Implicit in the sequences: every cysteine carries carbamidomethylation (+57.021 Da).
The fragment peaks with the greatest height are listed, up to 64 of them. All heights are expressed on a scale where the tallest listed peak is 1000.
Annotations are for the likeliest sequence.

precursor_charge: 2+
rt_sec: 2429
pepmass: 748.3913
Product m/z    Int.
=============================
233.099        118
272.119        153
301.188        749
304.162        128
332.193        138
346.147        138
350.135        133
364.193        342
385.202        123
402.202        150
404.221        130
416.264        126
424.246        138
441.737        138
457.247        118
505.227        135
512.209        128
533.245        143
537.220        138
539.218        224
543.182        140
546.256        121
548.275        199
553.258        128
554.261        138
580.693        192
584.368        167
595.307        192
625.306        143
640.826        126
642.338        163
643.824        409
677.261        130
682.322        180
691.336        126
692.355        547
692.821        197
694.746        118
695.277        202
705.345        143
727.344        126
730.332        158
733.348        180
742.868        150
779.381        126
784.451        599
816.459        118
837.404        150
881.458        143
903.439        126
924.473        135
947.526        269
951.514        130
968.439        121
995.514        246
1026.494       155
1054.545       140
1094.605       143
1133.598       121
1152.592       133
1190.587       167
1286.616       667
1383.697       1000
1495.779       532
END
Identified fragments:
| m/z | ion |
|---|---|
| 301.188 | y3 +PGK |
| 584.368 | y6 +ALV |
| 784.451 | y8 +AE |
| 947.526 | y9 +Y |
| 364.193 | b3 +SLY |
| 1495.779 | p |
Top hit: SLYANYAEALVPGK [40%]; or something else [60%]
Precursor neutral mass: 1494.768 Da

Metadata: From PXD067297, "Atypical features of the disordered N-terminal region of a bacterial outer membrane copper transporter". Sampled organism(s): Caulobacter vibrioides NA1000. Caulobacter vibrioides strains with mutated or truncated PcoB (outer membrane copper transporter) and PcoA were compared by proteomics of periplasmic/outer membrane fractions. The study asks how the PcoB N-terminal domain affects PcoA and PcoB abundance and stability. The sample: strain: NA1000; medium: PYE. Cleavage enzyme: trypsin. MS/MS acquired on timsTOF Pro.